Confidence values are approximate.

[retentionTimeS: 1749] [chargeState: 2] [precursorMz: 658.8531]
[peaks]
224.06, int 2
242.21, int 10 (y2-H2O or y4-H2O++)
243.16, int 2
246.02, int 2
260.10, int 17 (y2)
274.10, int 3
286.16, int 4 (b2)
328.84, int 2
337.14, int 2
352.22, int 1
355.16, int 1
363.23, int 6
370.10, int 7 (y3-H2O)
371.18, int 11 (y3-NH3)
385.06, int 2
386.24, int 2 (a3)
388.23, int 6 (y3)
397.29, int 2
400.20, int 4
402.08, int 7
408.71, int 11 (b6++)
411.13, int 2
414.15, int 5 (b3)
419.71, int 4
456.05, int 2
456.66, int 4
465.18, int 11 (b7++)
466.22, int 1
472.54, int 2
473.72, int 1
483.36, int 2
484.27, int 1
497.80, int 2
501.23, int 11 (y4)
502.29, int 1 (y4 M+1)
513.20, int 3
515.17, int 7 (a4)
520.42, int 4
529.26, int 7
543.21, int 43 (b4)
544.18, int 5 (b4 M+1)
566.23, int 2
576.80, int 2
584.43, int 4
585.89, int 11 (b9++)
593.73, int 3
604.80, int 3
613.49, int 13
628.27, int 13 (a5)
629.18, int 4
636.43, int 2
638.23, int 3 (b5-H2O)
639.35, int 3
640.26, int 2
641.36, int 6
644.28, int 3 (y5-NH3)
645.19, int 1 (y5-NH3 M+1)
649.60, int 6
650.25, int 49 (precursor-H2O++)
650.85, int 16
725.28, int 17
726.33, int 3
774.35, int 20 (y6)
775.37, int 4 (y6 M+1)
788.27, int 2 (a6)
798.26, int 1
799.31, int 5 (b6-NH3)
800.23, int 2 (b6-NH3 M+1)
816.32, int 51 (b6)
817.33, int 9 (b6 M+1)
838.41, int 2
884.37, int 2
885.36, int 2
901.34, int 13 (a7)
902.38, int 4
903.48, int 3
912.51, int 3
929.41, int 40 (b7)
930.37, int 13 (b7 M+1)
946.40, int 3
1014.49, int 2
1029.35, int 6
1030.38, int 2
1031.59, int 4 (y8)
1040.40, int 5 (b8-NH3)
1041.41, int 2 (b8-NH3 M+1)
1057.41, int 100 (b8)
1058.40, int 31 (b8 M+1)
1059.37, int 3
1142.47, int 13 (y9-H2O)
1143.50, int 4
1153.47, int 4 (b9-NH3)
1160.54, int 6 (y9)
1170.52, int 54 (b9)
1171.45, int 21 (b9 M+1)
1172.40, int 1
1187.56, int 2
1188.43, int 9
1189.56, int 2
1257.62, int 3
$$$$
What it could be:
1) REQELC[Carbamidomethyl]LQLK (99%)
Modifications: carbamidomethylation on C6; Calculated mass: 1315.6918 Da; Precursor error: -0.1 ppm; Backbone bonds with an ion: 8 of 9

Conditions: Recorded for this sample: run type: standard; material: synthetic tryptic peptide pool. Spectra were acquired by CID fragmentation; the instrument was Orbitrap Fusion ETD. Expect fragment mass errors of up to 0.5 m/z. The sample consists of synthetic peptides.